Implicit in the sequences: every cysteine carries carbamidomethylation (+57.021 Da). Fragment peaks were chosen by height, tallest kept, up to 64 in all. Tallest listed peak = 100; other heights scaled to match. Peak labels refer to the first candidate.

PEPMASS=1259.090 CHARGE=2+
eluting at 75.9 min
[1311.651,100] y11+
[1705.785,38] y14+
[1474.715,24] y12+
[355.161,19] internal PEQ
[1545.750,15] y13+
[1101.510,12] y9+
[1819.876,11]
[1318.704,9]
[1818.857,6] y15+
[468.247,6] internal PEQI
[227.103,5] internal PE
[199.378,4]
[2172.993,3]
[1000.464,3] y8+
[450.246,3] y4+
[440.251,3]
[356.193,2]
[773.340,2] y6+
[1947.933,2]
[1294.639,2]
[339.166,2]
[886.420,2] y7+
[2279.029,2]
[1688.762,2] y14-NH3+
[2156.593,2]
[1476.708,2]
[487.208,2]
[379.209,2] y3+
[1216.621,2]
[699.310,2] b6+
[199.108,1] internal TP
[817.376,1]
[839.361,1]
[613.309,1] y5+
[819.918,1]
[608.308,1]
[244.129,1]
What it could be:
#1 GWTPEQICAYPITNLCYAFGR	99%
Share of listed intensity explained: 82%
Stretches of unproven order: G1-Q6, P11-I12, F19-R21

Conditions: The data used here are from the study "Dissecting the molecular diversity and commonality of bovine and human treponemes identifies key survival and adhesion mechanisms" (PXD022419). Experimental condition: organism: Treponema phagedenis; material: cell pellet. Enzyme used for proteolysis: trypsin. Mass spectrometer: Q Exactive.